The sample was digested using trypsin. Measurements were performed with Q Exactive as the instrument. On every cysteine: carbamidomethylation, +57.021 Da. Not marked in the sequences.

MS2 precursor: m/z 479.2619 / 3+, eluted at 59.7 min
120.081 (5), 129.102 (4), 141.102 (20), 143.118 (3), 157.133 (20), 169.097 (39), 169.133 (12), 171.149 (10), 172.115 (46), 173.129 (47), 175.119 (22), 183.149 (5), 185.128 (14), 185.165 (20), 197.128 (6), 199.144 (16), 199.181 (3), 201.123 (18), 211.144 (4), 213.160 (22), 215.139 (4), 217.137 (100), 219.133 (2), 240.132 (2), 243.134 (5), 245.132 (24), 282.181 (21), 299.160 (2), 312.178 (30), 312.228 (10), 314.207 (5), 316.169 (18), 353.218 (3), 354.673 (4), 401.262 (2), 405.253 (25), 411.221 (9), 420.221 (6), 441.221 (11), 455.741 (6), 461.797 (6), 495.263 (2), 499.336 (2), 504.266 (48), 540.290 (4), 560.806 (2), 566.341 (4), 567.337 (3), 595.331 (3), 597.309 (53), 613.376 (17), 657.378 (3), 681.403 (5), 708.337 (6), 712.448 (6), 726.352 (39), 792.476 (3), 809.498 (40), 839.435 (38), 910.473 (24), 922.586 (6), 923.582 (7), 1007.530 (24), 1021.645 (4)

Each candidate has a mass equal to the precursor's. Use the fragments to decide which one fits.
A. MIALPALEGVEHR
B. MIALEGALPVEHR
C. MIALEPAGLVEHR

Choice A (MIALPALEGVEHR).

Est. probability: 0.99
Ions assigned: 217.14 a2; 597.31 y5; 504.27 y9++; 169.10 internal PA; 726.35 y6; 839.44 y7; 312.18 y2; 245.13 b2; 1007.53 y9; 910.47 y8; 175.12 y1; 282.18 internal ALP; 157.13 internal IA-CO; 141.10 internal PA-CO; 316.17 b3; 185.13 internal IA; 441.22 y3; 411.22 internal PALE; 708.34 y6-H2O; 455.74 y8++; 420.22 y7++; 183.15 internal LP-CO; 243.13 internal LE; 215.14 internal LE-CO; 540.29 y4; 354.67 y6-H2O++; 211.14 internal LP; 353.22 internal ALPA; 495.26 y9-H2O++; 299.16 y5++; 560.81 y10++